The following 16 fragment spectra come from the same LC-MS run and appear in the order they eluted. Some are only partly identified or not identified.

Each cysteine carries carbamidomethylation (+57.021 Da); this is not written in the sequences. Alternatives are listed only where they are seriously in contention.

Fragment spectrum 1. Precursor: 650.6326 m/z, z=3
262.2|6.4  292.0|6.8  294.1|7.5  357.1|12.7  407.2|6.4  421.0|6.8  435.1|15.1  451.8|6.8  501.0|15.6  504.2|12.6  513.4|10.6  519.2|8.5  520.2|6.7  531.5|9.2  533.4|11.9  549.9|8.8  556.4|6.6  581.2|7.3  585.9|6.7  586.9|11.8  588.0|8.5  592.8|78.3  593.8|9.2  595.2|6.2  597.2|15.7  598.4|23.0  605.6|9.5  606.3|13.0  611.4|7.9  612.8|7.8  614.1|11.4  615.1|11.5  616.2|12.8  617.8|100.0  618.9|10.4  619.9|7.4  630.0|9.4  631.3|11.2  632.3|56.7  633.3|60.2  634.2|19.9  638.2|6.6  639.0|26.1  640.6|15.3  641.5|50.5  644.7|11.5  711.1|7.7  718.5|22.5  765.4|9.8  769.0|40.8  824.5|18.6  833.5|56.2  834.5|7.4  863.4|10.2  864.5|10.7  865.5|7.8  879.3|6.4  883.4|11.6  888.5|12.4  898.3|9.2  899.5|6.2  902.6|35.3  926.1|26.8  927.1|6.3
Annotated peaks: 513.4 y8^2, 533.4 y4, 617.8 y16^3, 631.3 y5-NH3, 644.7 p-H2O^3, 718.5 y12^2, 769.0 y13^2, 833.5 y14^2, 902.6 b16^2, 926.1 y16^2
Assignment: VGQETHDASTEFDRTEK
How sure: strong, 90%

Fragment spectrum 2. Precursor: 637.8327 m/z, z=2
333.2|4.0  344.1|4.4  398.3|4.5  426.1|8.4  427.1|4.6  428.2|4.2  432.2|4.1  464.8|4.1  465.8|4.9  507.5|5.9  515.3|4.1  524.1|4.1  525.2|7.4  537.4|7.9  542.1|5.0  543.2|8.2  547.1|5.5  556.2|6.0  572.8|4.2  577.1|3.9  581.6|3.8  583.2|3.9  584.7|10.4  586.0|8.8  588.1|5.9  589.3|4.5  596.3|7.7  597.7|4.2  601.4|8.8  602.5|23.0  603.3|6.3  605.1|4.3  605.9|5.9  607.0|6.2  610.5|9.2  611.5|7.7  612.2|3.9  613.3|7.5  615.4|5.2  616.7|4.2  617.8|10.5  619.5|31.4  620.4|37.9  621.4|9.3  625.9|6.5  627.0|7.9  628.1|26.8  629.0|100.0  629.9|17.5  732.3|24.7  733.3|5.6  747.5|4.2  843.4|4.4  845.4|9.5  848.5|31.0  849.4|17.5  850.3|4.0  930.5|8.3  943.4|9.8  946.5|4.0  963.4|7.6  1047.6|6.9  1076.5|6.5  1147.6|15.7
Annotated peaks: 432.2 y4, 525.2 b5-H2O, 543.2 b5, 547.1 y5, 583.2 b6-NH3, 629.0 p-H2O^2, 732.3 y7, 733.3 y7 isotope, 843.4 b8, 845.4 y8, 946.5 y9, 1047.6 y10
Assignment: INTTIGQDPTSK
How sure: strong, 90%

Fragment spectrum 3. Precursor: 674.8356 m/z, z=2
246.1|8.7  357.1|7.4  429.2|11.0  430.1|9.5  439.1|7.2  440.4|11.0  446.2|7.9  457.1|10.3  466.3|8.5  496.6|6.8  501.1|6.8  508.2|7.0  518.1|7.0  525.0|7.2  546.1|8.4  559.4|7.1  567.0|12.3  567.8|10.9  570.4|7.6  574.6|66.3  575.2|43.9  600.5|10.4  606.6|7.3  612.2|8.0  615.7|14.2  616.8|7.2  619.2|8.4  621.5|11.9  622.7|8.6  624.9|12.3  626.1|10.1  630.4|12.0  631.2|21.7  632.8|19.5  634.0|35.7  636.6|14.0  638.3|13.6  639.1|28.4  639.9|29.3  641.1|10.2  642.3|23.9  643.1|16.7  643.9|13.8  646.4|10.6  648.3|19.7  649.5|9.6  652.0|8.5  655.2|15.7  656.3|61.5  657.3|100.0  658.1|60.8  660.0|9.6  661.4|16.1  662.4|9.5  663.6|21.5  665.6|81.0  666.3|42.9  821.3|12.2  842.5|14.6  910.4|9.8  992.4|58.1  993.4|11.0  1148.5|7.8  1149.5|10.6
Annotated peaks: 246.1 y2, 357.1 b4, 496.6 y10^2, 575.2 y12^2, 661.4 y7, 665.6 p-H2O^2, 821.3 y8, 992.4 y10, 993.4 y10 isotope, 1148.5 y12
Assignment: SIGVGNCSGSALAR
How sure: strong, 95%

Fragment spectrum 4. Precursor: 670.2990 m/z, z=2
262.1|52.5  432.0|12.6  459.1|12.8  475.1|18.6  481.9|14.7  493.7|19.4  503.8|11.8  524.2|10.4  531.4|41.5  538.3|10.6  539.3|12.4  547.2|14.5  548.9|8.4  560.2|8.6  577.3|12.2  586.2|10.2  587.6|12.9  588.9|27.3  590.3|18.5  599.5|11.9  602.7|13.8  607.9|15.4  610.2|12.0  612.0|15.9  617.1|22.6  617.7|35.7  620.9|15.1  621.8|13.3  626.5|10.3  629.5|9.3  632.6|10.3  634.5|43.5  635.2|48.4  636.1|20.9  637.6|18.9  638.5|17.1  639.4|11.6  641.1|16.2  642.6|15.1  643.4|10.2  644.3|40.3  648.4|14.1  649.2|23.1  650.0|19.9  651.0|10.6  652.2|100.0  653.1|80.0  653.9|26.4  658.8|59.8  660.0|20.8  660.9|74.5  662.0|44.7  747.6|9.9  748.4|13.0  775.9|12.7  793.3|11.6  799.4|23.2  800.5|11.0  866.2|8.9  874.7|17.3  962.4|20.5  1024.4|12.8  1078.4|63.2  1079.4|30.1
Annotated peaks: 262.1 y2, 481.9 y8^2, 531.4 y9^2, 547.2 y5, 588.9 y10^2, 660.9 p-H2O^2, 793.3 b6, 799.4 y7, 800.5 y7 isotope, 962.4 y8, 1078.4 b9, 1079.4 b9 isotope
Assignment: YDVYHDLGDSR
How sure: very strong, 99%

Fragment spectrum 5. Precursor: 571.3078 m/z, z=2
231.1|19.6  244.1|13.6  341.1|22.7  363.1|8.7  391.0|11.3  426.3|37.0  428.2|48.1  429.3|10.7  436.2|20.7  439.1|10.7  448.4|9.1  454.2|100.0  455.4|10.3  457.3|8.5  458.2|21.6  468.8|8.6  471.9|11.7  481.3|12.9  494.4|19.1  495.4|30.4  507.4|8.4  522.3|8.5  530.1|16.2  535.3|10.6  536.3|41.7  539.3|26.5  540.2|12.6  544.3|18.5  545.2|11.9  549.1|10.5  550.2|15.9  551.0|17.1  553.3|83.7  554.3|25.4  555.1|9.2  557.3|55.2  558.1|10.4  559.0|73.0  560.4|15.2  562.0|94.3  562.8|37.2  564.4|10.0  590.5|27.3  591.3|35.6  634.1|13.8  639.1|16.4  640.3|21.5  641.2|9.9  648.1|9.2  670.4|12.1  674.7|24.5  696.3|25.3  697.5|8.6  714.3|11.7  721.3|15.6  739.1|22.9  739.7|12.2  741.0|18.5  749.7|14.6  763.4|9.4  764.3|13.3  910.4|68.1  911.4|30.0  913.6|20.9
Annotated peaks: 428.2 y4, 429.3 y4 isotope, 454.2 b4-H2O, 455.4 b4-H2O isotope, 457.3 y8^2, 557.3 y5, 558.1 y5 isotope, 562.0 p-H2O^2, 670.4 y6, 696.3 b6-H2O, 697.5 b6-H2O isotope, 714.3 b6, 913.6 y8
Assignment: EVDQIEPALK
How sure: moderate, 70%
Lower-ranked matches: another sequence or form (very weak, 30%)

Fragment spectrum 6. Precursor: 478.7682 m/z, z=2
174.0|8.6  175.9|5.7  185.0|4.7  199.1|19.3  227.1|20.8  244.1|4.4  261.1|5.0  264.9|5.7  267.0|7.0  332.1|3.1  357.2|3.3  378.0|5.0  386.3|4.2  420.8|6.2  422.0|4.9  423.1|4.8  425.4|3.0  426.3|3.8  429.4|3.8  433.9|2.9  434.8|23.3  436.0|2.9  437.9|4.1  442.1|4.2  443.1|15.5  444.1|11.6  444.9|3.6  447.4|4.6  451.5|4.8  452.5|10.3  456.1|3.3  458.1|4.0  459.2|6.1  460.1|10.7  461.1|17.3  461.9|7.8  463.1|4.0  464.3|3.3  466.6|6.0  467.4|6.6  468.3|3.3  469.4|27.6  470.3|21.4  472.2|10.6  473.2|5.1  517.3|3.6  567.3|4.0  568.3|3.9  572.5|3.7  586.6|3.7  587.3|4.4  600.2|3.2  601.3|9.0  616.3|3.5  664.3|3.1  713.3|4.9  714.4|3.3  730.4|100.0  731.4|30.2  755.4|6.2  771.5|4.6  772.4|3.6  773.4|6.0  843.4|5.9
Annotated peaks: 199.1 a2, 227.1 b2, 244.1 y2, 357.2 y3, 472.2 y4, 600.2 b5, 601.3 y5, 730.4 y6, 731.4 y6 isotope, 843.4 y7
Assignment: LLEEDLPK
How sure: strong, 95%

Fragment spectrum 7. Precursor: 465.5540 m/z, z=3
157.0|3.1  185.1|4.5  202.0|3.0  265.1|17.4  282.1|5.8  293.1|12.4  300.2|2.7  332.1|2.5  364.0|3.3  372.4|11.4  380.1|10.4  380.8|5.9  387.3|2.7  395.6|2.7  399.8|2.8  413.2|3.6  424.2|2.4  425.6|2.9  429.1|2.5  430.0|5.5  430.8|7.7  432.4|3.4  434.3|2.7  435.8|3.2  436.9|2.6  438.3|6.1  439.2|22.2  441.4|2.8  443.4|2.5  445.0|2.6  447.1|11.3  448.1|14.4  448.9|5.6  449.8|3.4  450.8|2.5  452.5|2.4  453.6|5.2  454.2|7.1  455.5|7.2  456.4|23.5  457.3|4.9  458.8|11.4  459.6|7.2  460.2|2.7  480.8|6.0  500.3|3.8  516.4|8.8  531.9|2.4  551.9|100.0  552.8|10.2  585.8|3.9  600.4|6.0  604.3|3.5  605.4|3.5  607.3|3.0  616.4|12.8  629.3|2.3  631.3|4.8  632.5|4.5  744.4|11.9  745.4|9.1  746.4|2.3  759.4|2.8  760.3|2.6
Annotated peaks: 265.1 a2, 293.1 b2, 516.4 y8^2, 551.9 y9^2, 604.3 y4, 605.4 b6, 616.4 y10^2
Assignment: YEAAGIWYEHR
How sure: very strong, 99%

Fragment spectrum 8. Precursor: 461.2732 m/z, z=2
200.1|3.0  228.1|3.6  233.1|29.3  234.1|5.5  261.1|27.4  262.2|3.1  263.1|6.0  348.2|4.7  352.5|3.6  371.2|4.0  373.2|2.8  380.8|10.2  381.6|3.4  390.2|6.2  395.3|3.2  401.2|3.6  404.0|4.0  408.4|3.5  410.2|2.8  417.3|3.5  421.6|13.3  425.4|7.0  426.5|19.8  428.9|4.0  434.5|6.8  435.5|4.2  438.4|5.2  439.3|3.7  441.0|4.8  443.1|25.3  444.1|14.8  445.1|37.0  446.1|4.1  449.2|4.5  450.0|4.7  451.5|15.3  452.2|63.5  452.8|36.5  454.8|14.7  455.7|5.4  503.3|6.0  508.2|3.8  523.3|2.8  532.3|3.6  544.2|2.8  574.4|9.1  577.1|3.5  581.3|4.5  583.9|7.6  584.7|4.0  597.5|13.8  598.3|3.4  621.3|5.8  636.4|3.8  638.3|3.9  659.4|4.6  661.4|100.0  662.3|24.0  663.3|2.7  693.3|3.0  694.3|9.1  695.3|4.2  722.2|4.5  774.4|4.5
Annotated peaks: 233.1 a2, 261.1 b2, 348.2 b3, 373.2 y4-NH3, 390.2 y4, 401.2 b4-H2O, 452.2 p-H2O^2, 503.3 y5, 532.3 b5, 574.4 y6, 661.4 y7, 662.3 y7 isotope, 774.4 y8
Assignment: FLSAISVGK
How sure: weak, 40%
Lower-ranked matches: FISAISVGK (very weak, 15%); another sequence or form (weak, 45%)
Leucine and isoleucine cannot be told apart here.

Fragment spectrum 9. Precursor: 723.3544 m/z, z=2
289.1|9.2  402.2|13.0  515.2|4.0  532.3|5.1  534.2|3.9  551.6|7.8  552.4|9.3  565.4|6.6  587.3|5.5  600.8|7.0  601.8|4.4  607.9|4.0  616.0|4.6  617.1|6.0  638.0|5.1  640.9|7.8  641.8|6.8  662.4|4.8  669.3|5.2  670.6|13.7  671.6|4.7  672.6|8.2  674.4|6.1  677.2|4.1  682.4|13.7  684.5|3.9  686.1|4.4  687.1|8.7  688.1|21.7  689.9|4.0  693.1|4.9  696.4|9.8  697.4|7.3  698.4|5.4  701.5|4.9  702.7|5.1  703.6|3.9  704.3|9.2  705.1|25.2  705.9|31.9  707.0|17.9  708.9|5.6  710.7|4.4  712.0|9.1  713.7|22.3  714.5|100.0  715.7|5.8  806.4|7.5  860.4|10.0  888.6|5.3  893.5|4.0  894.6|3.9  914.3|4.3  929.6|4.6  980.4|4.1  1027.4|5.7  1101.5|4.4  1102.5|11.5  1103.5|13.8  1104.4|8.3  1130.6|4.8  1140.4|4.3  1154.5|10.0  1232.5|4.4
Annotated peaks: 289.1 y3, 402.2 y4, 515.2 y5, 662.4 y6, 714.5 p-H2O^2, 806.4 y8, 893.5 y9, 914.3 b9-NH3, 980.4 y10, 1027.4 b10-NH3, 1140.4 b11-NH3, 1154.5 y12
Assignment: QYSSSSSGFIIGGR
How sure: very strong, 99%

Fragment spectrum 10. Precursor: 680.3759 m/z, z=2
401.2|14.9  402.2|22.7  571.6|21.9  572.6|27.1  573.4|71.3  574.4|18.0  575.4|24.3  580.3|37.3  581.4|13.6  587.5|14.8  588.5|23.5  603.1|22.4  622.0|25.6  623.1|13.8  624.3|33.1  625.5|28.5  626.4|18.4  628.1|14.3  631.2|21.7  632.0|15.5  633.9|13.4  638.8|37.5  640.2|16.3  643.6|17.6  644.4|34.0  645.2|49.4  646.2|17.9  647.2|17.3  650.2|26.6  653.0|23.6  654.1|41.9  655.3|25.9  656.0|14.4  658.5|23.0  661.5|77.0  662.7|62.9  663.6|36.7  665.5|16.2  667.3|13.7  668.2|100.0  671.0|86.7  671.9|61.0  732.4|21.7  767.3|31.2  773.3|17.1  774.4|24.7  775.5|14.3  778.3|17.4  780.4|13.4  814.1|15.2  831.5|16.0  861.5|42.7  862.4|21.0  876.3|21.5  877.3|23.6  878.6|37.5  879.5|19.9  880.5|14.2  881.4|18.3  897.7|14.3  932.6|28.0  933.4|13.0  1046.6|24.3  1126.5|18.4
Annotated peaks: 580.3 y11^2, 645.2 y12^2, 661.5 y6, 671.0 p-H2O^2, 774.4 y7, 775.5 y7 isotope, 861.5 y8, 862.4 y8 isotope, 932.6 y9, 933.4 y9 isotope, 1046.6 y10, 1126.5 b11
Assignment: AELNASISNLISK
How sure: strong, 95%

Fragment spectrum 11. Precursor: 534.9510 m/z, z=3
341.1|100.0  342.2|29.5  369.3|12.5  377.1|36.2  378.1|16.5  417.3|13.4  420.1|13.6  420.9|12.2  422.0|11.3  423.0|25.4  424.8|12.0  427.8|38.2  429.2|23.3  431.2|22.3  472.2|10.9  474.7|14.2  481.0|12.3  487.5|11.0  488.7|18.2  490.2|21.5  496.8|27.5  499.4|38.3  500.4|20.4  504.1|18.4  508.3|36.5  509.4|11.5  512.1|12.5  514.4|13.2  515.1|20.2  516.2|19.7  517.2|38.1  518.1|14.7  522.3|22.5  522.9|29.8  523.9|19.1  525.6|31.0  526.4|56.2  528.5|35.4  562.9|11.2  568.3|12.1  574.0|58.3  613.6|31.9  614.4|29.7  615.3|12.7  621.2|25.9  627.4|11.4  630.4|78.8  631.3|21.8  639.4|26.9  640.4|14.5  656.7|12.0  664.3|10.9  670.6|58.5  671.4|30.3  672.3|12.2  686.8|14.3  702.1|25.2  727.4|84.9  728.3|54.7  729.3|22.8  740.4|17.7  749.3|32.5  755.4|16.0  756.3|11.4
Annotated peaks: 377.1 y3, 424.8 y7^2, 427.8 b9^2, 488.7 y9^2, 490.2 y4, 613.6 b12^2, 621.2 y5, 627.4 b6, 664.3 b13^2, 702.1 y13^2, 749.3 y6, 755.4 b8
Assignment: AEILEAGAVQMLTEK
How sure: strong, 90%

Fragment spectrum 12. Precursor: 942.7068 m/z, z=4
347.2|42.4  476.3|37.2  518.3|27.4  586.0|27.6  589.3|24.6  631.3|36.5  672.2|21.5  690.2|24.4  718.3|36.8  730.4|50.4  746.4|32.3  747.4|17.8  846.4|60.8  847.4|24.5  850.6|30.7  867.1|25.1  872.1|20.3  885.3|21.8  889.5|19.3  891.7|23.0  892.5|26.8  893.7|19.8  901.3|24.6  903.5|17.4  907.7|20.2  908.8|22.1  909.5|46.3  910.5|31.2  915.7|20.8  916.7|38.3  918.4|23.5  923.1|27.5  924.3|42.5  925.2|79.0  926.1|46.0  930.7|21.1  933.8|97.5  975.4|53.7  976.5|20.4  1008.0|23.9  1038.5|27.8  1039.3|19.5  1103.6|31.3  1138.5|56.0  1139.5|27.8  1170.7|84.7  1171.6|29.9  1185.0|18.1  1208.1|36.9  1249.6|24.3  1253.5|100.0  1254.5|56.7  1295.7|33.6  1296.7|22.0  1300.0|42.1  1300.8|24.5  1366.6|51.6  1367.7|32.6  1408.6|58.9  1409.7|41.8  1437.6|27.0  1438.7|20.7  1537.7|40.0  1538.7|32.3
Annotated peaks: nothing assigned
Assignment: none found

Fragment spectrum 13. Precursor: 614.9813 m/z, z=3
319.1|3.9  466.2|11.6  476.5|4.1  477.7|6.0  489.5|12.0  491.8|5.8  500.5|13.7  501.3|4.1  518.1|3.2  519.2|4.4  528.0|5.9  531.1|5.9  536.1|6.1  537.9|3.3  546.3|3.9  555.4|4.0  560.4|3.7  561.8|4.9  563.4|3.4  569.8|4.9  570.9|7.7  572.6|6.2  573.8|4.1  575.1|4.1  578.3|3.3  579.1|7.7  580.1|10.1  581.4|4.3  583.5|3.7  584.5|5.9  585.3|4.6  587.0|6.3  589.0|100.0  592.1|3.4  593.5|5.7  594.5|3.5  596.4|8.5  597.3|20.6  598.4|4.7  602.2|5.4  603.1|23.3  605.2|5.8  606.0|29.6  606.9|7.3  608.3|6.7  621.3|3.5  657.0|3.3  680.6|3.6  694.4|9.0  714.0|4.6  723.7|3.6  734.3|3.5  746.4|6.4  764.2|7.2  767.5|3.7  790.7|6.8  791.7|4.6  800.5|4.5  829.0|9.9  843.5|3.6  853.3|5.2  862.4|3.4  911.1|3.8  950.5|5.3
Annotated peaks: nothing assigned
Assignment: no confident match

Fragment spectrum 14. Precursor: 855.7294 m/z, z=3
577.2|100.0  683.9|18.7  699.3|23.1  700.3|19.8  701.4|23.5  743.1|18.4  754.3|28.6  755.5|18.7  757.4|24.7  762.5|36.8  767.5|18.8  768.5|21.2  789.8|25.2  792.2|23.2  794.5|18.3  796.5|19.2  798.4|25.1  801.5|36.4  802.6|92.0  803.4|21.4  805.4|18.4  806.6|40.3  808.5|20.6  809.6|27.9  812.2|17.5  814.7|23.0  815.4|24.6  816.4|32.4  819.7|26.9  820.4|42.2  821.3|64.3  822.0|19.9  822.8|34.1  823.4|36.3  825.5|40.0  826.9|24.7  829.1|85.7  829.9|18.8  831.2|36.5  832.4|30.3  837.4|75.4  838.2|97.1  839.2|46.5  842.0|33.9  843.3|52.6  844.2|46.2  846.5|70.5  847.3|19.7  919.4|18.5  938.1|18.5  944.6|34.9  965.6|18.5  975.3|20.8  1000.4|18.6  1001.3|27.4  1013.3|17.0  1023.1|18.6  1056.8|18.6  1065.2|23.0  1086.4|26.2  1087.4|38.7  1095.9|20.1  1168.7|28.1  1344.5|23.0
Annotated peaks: nothing assigned
Assignment: no reliable match

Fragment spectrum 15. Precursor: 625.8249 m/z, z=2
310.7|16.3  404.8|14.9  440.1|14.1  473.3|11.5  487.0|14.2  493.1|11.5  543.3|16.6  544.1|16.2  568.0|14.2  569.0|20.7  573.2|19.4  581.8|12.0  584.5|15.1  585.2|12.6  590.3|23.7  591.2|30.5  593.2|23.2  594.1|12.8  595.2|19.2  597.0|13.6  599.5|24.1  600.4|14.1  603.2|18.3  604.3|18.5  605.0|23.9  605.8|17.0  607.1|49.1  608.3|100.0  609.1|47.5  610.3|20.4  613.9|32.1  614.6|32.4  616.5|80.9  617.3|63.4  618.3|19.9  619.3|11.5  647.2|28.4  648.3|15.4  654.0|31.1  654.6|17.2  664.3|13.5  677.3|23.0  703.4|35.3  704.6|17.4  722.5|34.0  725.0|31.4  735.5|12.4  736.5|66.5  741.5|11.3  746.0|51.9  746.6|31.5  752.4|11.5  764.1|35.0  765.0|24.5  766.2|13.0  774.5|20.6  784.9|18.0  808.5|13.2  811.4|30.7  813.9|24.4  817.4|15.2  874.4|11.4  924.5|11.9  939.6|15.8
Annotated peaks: 440.1 b4, 593.2 y5, 616.5 p-H2O^2, 664.3 y6, 811.4 y7, 924.5 y8
Assignment: NPDIFALDFAK
How sure: weak, 50%
Lower-ranked matches: another sequence or form (weak, 50%)

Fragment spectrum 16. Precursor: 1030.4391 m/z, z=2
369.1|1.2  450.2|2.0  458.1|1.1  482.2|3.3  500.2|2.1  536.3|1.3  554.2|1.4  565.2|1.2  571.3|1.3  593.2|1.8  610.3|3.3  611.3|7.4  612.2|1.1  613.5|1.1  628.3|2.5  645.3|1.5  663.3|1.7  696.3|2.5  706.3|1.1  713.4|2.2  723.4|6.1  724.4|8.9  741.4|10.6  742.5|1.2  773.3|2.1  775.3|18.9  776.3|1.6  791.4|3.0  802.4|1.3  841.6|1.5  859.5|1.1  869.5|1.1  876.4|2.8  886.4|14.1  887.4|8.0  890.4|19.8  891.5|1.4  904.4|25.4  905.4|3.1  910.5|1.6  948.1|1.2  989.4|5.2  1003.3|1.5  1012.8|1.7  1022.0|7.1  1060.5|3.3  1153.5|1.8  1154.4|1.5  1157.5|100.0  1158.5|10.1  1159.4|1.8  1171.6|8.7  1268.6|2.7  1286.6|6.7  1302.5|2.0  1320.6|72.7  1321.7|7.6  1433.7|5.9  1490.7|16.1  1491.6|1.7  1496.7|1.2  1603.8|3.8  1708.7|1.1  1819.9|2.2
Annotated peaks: nothing assigned
Assignment: no peptide assigned

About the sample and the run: The enzyme used for digestion was trypsin. Which fragmentation method? CID. Fragments were measured at unit resolution, so match them within 0.5 m/z.